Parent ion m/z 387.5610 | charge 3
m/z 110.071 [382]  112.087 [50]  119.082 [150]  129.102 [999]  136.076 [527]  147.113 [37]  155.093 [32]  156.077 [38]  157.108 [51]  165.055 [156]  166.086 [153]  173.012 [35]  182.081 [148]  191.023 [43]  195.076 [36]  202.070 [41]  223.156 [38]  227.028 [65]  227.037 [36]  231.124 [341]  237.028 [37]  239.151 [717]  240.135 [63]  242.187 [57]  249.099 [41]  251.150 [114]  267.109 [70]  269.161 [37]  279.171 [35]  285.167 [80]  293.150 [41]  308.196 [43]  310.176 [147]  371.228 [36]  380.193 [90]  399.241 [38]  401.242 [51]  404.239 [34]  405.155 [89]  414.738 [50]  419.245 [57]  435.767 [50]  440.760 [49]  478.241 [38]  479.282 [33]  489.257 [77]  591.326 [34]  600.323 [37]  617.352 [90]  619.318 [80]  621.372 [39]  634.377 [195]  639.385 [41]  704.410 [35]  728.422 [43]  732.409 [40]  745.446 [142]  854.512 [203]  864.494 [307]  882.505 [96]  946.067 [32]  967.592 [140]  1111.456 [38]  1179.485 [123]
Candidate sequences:
* RQFGKKHLF: near certain, 99%
Mods: none
Error: -0.2 ppm
Explained intensity: 24%
Protein match: Nuclear receptor 2C2-associated protein (NR2C2AP, Q86WQ0)
Taxon: Homo sapiens
Measured neutral mass: 1159.661 Da
Residues the ladder does not order: R1-Q2, F3-G4
Assignments: immonium H = 110.07, immonium R-NH3 = 112.09, y1+ = 166.09, y2+ = 279.17, b2+ = 285.17, a3+ = 404.24, b4+ = 489.26, b5-NH3+ = 600.32, b5+ = 617.35, b6-NH3+ = 728.42, b6+ = 745.45, a7+ = 854.51, b7-H2O+ = 864.49, b7+ = 882.51

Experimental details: Material from Homo sapiens was analysed. Conditions of this sample: material: lung tumor tissue; clinical group: non-small cell lung carcinoma; extract: MHC class I immunoprecipitation (W6/32), eluted peptides. There was no protease digestion in this experiment. Note that the instrument was orbitrap.